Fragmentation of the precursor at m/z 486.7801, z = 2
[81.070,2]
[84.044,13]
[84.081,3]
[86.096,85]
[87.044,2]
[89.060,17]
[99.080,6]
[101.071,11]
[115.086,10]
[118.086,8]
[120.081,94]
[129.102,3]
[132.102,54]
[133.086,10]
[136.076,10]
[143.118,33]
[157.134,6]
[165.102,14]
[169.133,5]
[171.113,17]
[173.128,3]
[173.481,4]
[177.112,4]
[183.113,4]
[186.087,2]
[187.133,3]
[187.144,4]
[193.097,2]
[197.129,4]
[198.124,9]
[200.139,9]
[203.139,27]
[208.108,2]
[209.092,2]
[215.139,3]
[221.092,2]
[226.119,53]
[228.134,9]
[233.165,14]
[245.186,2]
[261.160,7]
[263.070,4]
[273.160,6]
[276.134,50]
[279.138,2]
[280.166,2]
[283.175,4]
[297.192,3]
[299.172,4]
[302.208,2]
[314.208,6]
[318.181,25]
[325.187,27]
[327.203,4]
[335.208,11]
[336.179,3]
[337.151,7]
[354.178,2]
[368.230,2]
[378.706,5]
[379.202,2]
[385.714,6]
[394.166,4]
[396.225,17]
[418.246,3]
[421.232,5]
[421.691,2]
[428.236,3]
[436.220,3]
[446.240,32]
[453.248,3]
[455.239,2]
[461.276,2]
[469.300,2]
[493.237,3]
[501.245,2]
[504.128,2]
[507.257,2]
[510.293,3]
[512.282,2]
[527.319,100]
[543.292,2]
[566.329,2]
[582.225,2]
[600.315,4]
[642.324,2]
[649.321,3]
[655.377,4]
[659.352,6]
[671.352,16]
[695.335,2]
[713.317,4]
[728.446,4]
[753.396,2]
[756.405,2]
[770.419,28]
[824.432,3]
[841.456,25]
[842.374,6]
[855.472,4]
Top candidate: GLFQPQVAL (confidence 0.99)
Elemental formula: C46H73N11O12
Error: +1.7 ppm
Intensity explained: 74%
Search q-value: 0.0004
Organism: Homo sapiens
Observed mass: 971.546 Da
Annotation: 132.102 y1, 203.139 y2, 302.208 y3, 527.319 y5, 655.377 y6, 171.113 b2, 318.181 b3, 446.240 b4, 543.292 b5, 671.352 b6, 770.419 b7, 841.456 b8, 510.293 y5-NH3, 753.396 b7-NH3, 824.432 b8-NH3, 143.118 a2, 418.246 a4, 198.124 int QP-CO, 200.139 int QV-CO, 226.119 int QP, 228.134 int QV, 233.165 int LF-CO, 261.160 int LF, 276.134 int FQ, 299.172 int QVA, 325.187 int PQV, 354.178 int QPQ, 396.225 int PQVA, 453.248 int QPQV, 501.245 int FQPQ, 84.044 imm(Q-NH3), 86.096 imm(L/I), 101.071 imm(Q), 120.081 imm(F)

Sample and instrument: This one is from Homo sapiens. Sample details: run type: fraction series; strain: SK-N-MC expressing HLA-A*02:01; material: cells; health: Ewing sarcoma; treatment: interferon gamma; dose: 100 IU/mL; time: 24 h; extract: HLA class I peptides (bb7.2 immunoprecipitation); fraction: 7. Digestion: none; peptides measured without protease treatment. Fragmentation by HCD; spectra measured on Orbitrap Fusion.